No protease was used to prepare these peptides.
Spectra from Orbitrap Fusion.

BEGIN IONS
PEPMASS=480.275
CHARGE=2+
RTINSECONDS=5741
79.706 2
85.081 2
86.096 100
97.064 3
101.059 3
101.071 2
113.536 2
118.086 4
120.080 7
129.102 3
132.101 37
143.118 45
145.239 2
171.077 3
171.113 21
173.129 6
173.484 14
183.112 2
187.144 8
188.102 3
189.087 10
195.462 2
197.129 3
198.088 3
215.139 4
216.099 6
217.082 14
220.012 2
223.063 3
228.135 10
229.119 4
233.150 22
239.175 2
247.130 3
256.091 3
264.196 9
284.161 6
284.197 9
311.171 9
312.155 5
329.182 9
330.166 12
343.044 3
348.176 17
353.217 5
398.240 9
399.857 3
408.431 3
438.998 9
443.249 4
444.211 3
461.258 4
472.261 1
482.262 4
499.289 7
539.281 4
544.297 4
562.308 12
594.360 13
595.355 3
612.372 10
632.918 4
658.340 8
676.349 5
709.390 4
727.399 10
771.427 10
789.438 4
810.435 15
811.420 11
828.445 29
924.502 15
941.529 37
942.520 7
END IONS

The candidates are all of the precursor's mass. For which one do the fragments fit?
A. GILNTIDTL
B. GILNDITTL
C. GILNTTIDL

Best fit: A
Ion types: b and y; matched: 14 for A, 10 for B and 11 for C.

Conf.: near certain
Assignments:
- 86.096: Imm-L/I
- 132.101: y1
- 143.118: a2
- 171.113: b2
- 188.102: internal NT-CO
- 189.087: internal DT-CO
- 198.088: internal NT-H2O
- 215.139: y2-H2O
- 216.099: internal NT
- 217.082: internal DT
- 228.135: internal LN
- 229.119: internal ID
- 233.150: y2
- 284.197: b3
- 311.171: internal LNT-H2O
- 329.182: internal LNT
- 330.166: y3-H2O
- 348.176: y3
- 398.240: b4
- 443.249: y4-H2O
- 444.211: internal NTID
- 461.258: y4
- 482.262: b5-NH3
- 499.289: b5
- 544.297: y5-H2O
- 562.308: y5
- 594.360: b6-H2O
- 612.372: b6
- 658.340: y6-H2O
- 676.349: y6
- 709.390: b7-H2O
- 727.399: b7
- 771.427: y7-H2O
- 789.438: y7
- 810.435: b8-H2O
- 811.420: b8-NH3
- 828.445: b8